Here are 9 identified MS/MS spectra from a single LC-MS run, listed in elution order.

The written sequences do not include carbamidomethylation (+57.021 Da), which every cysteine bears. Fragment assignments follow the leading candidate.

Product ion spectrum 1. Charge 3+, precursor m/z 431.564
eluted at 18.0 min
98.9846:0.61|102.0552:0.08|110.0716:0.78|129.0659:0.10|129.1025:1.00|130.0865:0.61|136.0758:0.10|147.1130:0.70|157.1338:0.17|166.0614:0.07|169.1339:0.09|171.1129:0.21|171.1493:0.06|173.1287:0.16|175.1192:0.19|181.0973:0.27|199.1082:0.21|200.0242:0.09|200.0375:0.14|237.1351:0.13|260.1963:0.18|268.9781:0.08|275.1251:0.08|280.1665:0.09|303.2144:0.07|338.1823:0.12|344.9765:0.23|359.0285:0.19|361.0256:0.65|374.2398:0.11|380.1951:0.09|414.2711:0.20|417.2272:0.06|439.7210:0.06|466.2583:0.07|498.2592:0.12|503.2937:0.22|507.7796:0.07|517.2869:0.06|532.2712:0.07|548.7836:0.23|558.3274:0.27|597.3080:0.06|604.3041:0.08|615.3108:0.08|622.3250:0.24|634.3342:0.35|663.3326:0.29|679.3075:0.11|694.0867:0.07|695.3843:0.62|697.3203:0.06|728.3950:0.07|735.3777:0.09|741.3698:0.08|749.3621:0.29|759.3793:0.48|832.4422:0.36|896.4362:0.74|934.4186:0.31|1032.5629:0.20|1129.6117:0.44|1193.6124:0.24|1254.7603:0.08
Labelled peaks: 147.1130 [y1 +K], 260.1963 [y2 +L], 374.2398 [y4 +GG], 622.3250 [y6 +TM(+15.99)], 759.3793 [y7 +H], 380.1951 [y7++], 896.4362 [y8 +H], 498.2592 [y9++ +V], 548.7836 [y10++ +T], 1193.6124 [y11 +P], 597.3080 [y11++], 129.1025 [y1-H2O], 130.0865 [y1-NH3], 558.3274 [y6-CH4SO], 695.3843 [y7-CH4SO], 741.3698 [y7-H2O], 832.4422 [y8-CH4SO], 439.7210 [y8-H2O++], 466.2583 [y9-CH4SO++], 1032.5629 [y10-CH4SO], 1129.6117 [y11-CH4SO], 280.1665 [b3-H2O], 169.1339 [a2], 338.1823 [int TVH], 110.0716 [imm(H)]
Ranking:
  VPTVHHTM(+15.99)GGLK | 0.99
Monoisotopic mass: 1291.6707 Da; Bonds covered: 9 of 11; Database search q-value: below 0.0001; Source protein: Urocanate reductase (FUT82_04145, A0A0B7GRK1)

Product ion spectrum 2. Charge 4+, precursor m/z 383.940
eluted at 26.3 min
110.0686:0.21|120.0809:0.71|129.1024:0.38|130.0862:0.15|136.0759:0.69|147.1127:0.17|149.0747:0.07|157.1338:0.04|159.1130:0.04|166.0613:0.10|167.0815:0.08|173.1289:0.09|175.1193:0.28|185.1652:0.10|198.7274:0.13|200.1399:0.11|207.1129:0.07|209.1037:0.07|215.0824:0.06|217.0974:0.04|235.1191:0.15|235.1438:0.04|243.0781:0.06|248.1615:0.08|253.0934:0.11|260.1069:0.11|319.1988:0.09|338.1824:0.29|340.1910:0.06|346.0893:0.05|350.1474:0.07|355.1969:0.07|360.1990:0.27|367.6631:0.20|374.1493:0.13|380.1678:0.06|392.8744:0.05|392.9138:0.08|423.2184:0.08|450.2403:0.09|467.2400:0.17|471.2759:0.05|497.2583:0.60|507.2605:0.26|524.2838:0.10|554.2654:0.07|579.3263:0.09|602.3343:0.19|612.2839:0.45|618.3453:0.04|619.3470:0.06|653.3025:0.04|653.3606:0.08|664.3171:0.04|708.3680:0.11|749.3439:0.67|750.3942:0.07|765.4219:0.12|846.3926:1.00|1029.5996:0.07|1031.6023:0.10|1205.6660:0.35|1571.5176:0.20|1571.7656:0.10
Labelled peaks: 175.1193 [y1 +R], 360.1990 [y3 +GQ], 497.2583 [y4 +H], 612.2839 [y5 +D], 749.3439 [y6 +H], 846.3926 [y7 +P], 260.1069 [b2 +MQ], 374.1493 [b3 +N], 243.0781 [b2-NH3], 350.1474 [int PHD]
Ranking:
  MQNISLPHDHGQR | 0.99
Monoisotopic mass: 1531.7314 Da; Bonds covered: 8 of 12; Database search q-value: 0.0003; Source protein: Transcriptional regulator, ArsR family (FUT82_14385, A0A0B7H1X8)

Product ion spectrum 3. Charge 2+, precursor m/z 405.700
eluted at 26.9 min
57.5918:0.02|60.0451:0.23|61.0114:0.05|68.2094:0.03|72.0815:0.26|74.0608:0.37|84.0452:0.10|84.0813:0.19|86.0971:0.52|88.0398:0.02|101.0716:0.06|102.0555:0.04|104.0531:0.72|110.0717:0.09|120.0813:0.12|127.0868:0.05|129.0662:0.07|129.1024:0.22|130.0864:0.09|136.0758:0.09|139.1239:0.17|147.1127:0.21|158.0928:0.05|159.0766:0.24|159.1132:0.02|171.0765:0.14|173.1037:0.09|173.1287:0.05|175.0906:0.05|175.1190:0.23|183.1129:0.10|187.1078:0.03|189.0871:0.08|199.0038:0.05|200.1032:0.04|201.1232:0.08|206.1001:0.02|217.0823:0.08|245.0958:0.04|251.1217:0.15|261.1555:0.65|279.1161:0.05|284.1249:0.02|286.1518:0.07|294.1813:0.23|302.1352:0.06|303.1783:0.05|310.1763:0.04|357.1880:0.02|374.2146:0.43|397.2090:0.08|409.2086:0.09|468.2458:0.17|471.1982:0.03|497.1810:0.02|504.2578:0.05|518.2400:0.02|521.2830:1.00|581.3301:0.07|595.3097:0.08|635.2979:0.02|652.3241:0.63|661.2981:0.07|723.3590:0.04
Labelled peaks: 175.1190 [y1 +R], 303.1783 [y2 +Q], 374.2146 [y3 +A], 521.2830 [y4 +F], 652.3241 [y5 +M], 723.3590 [y6 +A], 159.0766 [b2 +SA], 158.0928 [y1-NH3], 286.1518 [y2-NH3], 357.1880 [y3-NH3], 504.2578 [y4-NH3], 635.2979 [y5-NH3], 60.0451 [a1], 200.1032 [int AQ], 251.1217 [int MF-CO], 279.1161 [int MF], 84.0452 [imm(Q-NH3)], 101.0716 [imm(Q)], 104.0531 [imm(M)], 120.0813 [imm(F)]
Ranking:
  SAMFAQR | 0.99
Monoisotopic mass: 809.3854 Da; Bonds covered: 6 of 6; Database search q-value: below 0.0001

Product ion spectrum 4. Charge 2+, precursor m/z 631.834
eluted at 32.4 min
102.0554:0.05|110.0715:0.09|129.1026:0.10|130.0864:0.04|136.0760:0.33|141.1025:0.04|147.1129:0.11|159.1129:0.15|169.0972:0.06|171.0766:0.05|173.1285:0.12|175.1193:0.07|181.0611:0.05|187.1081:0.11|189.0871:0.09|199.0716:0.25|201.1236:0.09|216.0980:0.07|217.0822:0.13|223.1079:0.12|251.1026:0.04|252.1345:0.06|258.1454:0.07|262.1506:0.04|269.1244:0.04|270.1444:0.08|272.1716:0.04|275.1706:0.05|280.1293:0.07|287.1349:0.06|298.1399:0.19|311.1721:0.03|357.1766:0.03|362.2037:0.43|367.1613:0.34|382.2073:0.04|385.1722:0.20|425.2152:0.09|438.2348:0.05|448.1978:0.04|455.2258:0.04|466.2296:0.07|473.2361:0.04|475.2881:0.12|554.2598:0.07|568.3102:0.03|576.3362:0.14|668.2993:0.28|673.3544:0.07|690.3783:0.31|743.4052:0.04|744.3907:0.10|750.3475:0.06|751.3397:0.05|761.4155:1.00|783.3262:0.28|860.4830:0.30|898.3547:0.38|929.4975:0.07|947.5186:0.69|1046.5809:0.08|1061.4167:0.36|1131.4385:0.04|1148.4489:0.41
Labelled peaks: 147.1129 [y1 +K], 275.1706 [y2 +Q], 362.2037 [y3 +S], 475.2881 [y4 +I], 576.3362 [y5 +T], 690.3783 [y6 +N], 761.4155 [y7 +A], 860.4830 [y8 +V], 947.5186 [y9 +S], 1046.5809 [y10 +V], 217.0822 [b2 +ES], 129.1026 [y1-H2O], 130.0864 [y1-NH3], 258.1454 [y2-NH3], 673.3544 [y6-NH3], 743.4052 [y7-H2O], 744.3907 [y7-NH3], 929.4975 [y9-H2O], 199.0716 [b2-H2O], 298.1399 [b3-H2O], 385.1722 [b4-H2O], 102.0554 [a1], 189.0871 [a2], 159.1129 [int SV-CO], 169.0972 [int SV-H2O], 173.1285 [int IS-CO], 187.1081 [int SV], 201.1236 [int IS], 216.0980 [int NT], 269.1244 [int ANT-H2O], 287.1349 [int ANT]
Ranking:
  ESVSVANTISQK | 0.99
Monoisotopic mass: 1261.6514 Da; Bonds covered: 10 of 11; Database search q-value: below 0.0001; Source protein: HAMP domain protein (FUT82_15915, A0A0B7H273)

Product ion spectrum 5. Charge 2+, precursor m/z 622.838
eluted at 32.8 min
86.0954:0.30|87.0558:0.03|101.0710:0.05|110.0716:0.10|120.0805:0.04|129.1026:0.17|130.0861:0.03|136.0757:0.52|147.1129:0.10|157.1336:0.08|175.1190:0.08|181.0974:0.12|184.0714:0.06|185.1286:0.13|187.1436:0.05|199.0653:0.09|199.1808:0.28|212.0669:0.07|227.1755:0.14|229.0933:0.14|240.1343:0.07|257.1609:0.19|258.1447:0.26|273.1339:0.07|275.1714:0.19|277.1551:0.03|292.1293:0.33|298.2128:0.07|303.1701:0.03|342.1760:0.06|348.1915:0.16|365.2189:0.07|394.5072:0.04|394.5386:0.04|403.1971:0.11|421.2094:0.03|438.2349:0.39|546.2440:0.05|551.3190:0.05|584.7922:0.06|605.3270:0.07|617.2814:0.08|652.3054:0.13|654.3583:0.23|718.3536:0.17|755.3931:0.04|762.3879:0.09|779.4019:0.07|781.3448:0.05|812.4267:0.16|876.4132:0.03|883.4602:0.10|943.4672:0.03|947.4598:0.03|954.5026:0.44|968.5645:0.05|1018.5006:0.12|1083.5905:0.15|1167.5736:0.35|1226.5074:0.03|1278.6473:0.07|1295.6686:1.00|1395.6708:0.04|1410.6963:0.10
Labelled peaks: 175.1190 [y1 +R], 718.3536 [y6], 947.4598 [y9 +AGT], 1018.5006 [y10 +A], 227.1755 [b2 +II], 298.2128 [b3 +A], 654.3583 [y6-CH4SO], 812.4267 [y8-CH4SO], 883.4602 [y9-CH4SO], 954.5026 [y10-CH4SO], 199.1808 [a2], 86.0954 [imm(L/I)]
Ranking:
  IIAAGTPAEVM(+15.99)R | 0.90
Monoisotopic mass: 1243.6595 Da; Bonds covered: 4 of 11; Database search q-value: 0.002; Source protein: UvrABC system protein A (uvrA, A0A0B7GW84)
Further peaks fit a co-eluting peptide: NNLIDPDDVSRPRPEK [z=3] - 147.1129 [y1], 229.0933 [b2], 342.1760 [b3], 968.5645 [y8], 1083.5905 [y9], 1295.6686 [y11], 1410.6963 [y12]

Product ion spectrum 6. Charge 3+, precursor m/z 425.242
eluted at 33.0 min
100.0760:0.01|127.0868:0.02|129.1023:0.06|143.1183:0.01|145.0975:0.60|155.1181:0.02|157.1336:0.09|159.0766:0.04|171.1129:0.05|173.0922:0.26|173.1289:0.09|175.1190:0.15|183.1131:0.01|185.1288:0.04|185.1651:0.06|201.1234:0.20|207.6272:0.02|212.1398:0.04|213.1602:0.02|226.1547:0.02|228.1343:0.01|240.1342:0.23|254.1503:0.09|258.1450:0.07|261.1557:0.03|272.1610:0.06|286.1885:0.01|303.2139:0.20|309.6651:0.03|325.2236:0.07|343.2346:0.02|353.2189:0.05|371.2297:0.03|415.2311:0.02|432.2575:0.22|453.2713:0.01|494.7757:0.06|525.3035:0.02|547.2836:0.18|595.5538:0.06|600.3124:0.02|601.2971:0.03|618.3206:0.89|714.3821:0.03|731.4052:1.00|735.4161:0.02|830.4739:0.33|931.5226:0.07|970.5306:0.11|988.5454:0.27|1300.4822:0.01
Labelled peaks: 175.1190 [y1 +R], 303.2139 [y2 +K], 432.2575 [y3 +E], 547.2836 [y4 +D], 618.3206 [y5 +A], 309.6651 [y5++], 731.4052 [y6 +I], 830.4739 [y7 +V], 931.5226 [y8 +T], 988.5454 [y9 +G], 494.7757 [y9++], 173.0922 [b2 +TA], 286.1885 [y2-NH3], 415.2311 [y3-NH3], 207.6272 [y3-H2O++], 600.3124 [y5-H2O], 601.2971 [y5-NH3], 714.3821 [y6-NH3], 970.5306 [y9-H2O], 525.3035 [b6-H2O], 145.0975 [a2], 143.1183 [int IG-CO], 157.1336 [int AI-CO], 159.0766 [int GT], 171.1129 [int IG], 173.1289 [int TV-CO], 183.1131 [int TV-H2O], 185.1288 [int AI], 185.1651 [int VI-CO], 201.1234 [int TV], 213.1602 [int VI], 240.1342 [int EK-H2O], 254.1503 [int IGT-H2O], 258.1450 [int EK], 272.1610 [int IGT], 371.2297 [int IGTV]
Ranking:
  TAIGTVIADEKR | 0.99
Monoisotopic mass: 1272.7038 Da; Bonds covered: 10 of 11; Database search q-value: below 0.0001; Source protein: Sec translocon accessory complex subunit YajC (yajC, A0A0B7GY68)

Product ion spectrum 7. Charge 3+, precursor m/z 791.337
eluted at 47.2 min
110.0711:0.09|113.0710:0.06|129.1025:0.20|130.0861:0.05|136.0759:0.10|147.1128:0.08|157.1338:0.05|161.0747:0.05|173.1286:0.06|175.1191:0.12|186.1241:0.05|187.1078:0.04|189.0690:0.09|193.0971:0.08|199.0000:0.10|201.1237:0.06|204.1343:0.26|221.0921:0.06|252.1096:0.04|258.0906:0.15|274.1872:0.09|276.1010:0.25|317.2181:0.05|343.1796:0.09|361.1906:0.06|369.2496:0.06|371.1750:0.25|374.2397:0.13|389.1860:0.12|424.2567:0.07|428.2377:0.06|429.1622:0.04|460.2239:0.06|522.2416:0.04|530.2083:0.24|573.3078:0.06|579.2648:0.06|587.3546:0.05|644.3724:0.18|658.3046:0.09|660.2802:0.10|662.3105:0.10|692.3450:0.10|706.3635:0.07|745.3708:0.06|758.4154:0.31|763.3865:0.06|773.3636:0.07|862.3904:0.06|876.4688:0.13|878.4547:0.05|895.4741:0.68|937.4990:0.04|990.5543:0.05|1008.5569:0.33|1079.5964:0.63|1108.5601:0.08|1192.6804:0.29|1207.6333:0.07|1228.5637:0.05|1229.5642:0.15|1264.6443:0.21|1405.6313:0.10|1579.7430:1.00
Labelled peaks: 175.1191 [y1 +R], 274.1872 [y2 +V], 662.3105 [y6], 862.3904 [y8 +AE], 660.2802 [b5], 773.3636 [b6 +I], 745.3708 [a6], 110.0711 [imm(H)], 136.0759 [imm(Y)]
Ranking:
  MHDYLIYTNEDDAEGESDVR | 0.90
Monoisotopic mass: 2370.9910 Da; Bonds covered: 6 of 19; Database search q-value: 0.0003
Further peaks fit a co-eluting peptide: GMSLIALHNGGGVGIGK [z=2] - 147.1128 [y1], 189.0690 [b2], 204.1343 [y2], 276.1010 [b3], 317.2181 [y3], 374.2397 [y4], 389.1860 [b4], 573.3078 [b6], 587.3546 [y7], 644.3724 [y8], 758.4154 [y9], 895.4741 [y10], 1008.5569 [y11], 1079.5964 [y12], 1108.5601 [b12], 1192.6804 [y13], 1264.6443 [b14]

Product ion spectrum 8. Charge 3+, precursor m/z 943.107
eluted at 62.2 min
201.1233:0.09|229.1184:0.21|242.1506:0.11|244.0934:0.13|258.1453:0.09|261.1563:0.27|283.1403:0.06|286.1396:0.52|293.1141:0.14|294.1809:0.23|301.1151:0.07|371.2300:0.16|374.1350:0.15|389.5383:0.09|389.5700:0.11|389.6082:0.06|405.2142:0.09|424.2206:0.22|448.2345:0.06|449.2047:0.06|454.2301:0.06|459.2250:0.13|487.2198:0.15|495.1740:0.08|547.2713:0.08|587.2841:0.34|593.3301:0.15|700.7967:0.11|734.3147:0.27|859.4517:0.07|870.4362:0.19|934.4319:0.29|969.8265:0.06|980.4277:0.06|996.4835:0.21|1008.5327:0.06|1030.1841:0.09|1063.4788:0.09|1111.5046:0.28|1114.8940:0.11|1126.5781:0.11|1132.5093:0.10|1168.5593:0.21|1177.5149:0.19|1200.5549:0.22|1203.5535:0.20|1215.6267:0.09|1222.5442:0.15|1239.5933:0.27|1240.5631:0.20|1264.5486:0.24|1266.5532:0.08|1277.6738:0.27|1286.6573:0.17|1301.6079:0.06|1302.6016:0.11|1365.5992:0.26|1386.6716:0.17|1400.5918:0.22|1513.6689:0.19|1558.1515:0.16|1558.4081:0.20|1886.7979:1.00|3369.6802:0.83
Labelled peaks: 261.1563 [y2 +NK], 424.2206 [y3 +Y], 587.2841 [y4 +Y], 734.3147 [y5 +M(+15.99)], 934.4319 [y7 +SL], 1063.4788 [y8 +E], 1177.5149 [y9 +N], 1264.5486 [y10 +S], 1365.5992 [y11 +T], 229.1184 [b2 +ID], 286.1396 [b3 +G], 980.4277 [b9], 870.4362 [y7-CH4SO], 1200.5549 [y10-CH4SO], 1301.6079 [y11-CH4SO], 1132.5093 [b11-H2O], 1203.5535 [b12-H2O], 201.1233 [a2], 258.1453 [a3], 242.1506 [int VAA], 449.2047 [int DGLY], 495.1740 [int YESD]
Ranking:
  IDGLYESDSVAALQTSNESLM(+15.99)YYNK | 0.99
Monoisotopic mass: 2826.2906 Da; Bonds covered: 12 of 24; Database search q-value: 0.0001

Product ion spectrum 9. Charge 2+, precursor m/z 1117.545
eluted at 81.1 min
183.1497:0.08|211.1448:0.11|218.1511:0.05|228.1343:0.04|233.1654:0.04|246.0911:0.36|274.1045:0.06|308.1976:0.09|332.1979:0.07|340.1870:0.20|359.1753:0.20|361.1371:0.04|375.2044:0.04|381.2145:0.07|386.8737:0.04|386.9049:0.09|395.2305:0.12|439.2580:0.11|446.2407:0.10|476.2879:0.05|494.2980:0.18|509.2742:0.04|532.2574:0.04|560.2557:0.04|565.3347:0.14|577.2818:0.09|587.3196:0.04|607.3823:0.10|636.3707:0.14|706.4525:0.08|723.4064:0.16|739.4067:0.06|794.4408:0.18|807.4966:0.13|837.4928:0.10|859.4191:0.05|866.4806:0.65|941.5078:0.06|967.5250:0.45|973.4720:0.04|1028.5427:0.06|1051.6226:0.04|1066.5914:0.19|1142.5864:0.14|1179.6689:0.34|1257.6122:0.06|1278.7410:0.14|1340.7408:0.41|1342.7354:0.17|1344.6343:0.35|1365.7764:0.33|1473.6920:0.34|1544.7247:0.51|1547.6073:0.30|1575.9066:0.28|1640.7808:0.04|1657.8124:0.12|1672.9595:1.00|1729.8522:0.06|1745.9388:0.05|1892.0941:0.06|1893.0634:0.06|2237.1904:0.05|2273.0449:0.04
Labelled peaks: 494.2980 [y4], 565.3347 [y5 +A], 636.3707 [y6 +A], 723.4064 [y7 +S], 794.4408 [y8 +A], 941.5078 [y9 +F], 1028.5427 [y10 +S], 1142.5864 [y11 +N], 1257.6122 [y12 +D], 1344.6343 [y13 +S], 1473.6920 [y14 +E], 1544.7247 [y15 +A], 1657.8124 [y16 +L], 246.0911 [b2 +MN], 359.1753 [b3 +I], 577.2818 [b5 +FA], 476.2879 [y4-H2O], 1640.7808 [y16-NH3], 560.2557 [b5-NH3], 332.1979 [int IFA], 375.2044 [int NIF], 446.2407 [int NIFA]
Ranking:
  MNIFALAESDNSFASAASFIK | 0.99
Monoisotopic mass: 2233.0725 Da; Bonds covered: 15 of 20; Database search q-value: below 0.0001; Source protein: Cache domain protein (TPHV1_210084, A0A0B7GYV9)
Further peaks fit a co-eluting peptide: ISSADSPPISVIVTPFLQYAK [z=2] - 218.1511 [y2], 381.2145 [y3], 509.2742 [y4], 866.4806 [y7], 967.5250 [y8], 1066.5914 [y9], 1278.7410 [y11], 1365.7764 [y12], 1575.9066 [y14], 1672.9595 [y15]

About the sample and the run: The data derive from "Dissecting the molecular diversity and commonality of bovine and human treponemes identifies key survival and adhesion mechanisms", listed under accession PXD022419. Experimental condition: organism: Treponema phagedenis; material: cell pellet. Proteolysis: trypsin. Instrument used: Q Exactive.